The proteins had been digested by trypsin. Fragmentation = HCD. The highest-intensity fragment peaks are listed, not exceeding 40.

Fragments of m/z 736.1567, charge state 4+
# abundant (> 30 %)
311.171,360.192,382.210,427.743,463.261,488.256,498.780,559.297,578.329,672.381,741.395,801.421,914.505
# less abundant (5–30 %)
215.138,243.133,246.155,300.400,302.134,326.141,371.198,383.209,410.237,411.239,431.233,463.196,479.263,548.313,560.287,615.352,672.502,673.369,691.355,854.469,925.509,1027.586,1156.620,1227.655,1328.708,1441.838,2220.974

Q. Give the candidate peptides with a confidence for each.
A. VGAGPPVYLAAVLEYLTAEILELAGNAAR (high, 99%)

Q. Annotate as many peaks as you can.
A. 215.138: int(LT), 243.133: int(LE), 246.155: y2, 302.134: int(TAE), 360.192: int(PVY), 382.210: b5, 431.233: y4, 479.263: b6, 488.256: y5, 559.297: y6, 578.329: b7, 615.352: int(PVYLAA), 672.381: y7, 741.395: b8, 801.421: y8, 854.469: b9, 914.505: y9, 925.509: b10, 1027.586: y10, 1156.620: y11, 1227.655: y12, 1328.708: y13

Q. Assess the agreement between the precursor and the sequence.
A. Calculation gives m/z 736.1563, hence an error of +0.6 ppm.

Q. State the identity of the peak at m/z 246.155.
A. Identity of m/z 246.155: y2 - the last 2 residues (AR), charge 1+.